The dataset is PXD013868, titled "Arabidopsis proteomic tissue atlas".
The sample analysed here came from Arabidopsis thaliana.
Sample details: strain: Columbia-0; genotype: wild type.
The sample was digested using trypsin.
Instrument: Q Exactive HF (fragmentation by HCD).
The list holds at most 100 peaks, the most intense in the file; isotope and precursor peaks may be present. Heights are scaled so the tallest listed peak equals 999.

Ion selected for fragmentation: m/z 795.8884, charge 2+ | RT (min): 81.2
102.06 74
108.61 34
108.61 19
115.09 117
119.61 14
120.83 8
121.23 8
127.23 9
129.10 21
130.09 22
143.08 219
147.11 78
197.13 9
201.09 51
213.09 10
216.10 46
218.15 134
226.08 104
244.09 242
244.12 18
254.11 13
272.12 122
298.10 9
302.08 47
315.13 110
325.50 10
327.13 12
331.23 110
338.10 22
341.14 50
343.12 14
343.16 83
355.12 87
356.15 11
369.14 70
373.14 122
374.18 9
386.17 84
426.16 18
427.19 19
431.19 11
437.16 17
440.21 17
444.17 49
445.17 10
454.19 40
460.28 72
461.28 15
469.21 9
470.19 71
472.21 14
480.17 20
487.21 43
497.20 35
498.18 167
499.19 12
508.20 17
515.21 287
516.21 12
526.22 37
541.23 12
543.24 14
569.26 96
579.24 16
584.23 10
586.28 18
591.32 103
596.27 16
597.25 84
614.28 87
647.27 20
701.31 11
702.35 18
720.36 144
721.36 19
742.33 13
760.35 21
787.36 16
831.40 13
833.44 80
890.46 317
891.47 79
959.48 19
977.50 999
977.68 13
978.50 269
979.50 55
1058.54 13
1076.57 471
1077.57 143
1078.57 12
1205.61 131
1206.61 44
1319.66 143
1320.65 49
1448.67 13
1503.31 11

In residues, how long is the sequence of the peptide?
The peptide is 15 residues long.

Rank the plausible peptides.
AAENEVSGLEMELAK
Posterior probability: 99%

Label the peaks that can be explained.
m/z 977.50: y9
m/z 1076.57: y10
m/z 890.46: y8
m/z 515.21: b5
m/z 978.50: y9 isotope
m/z 244.09: int(EN)
m/z 143.08: b2
m/z 498.18: b5-NH3
m/z 720.36: y6
m/z 1077.57: y10 isotope
m/z 1319.66: y12
m/z 218.15: y2
m/z 1205.61: y11
m/z 373.14: int(ENE)
m/z 272.12: b3
m/z 115.09: a2
m/z 331.23: y3
m/z 315.13: int(AEN)
m/z 226.08: int(EN-H2O)
m/z 591.32: y5
m/z 614.28: b6
m/z 355.12: int(ENE-H2O)
m/z 386.17: b4
m/z 597.25: b6-NH3
m/z 343.16: int(NEV)
m/z 833.44: y7
m/z 891.47: y8 isotope
m/z 147.11: y1
m/z 102.06: imm(E)
m/z 460.28: y4
m/z 369.14: b4-NH3
m/z 979.50: y9 2nd isotope
m/z 201.09: int(AE)
m/z 444.17: int(AENE)
m/z 1320.65: y12 isotope
m/z 216.10: int(EN-CO)
m/z 1206.61: y11 isotope
m/z 487.21: a5
m/z 497.20: b5-H2O
m/z 130.09: y1-NH3
m/z 129.10: y1-H2O
m/z 959.48: y9-H2O
m/z 721.36: y6 isotope
m/z 702.35: y6-H2O
m/z 586.28: a6
m/z 596.27: b6-H2O
m/z 461.28: y4 isotope
m/z 472.21: int(ENEV)
m/z 254.11: b3-H2O
m/z 1078.57: y10 2nd isotope
m/z 516.21: b5 isotope
m/z 499.19: b5-NH3 isotope
m/z 701.31: b7
m/z 445.17: int(AENE) isotope
m/z 374.18: int(LEM)

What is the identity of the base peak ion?
The ion at m/z 977.50 is y9, corresponding to the last 9 residues (SGLEMELAK), charge 1+.

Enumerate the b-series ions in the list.
b2, b3, b4, b5, b6 and b7.

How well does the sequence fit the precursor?
Theoretical m/z 795.8876; mass error +1.0 ppm.

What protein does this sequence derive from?
Structural maintenance of chromosomes protein 4 (SMC4, Q9FJL0), residues 751 to 765; the same sequence is also encoded elsewhere (other genes: 2).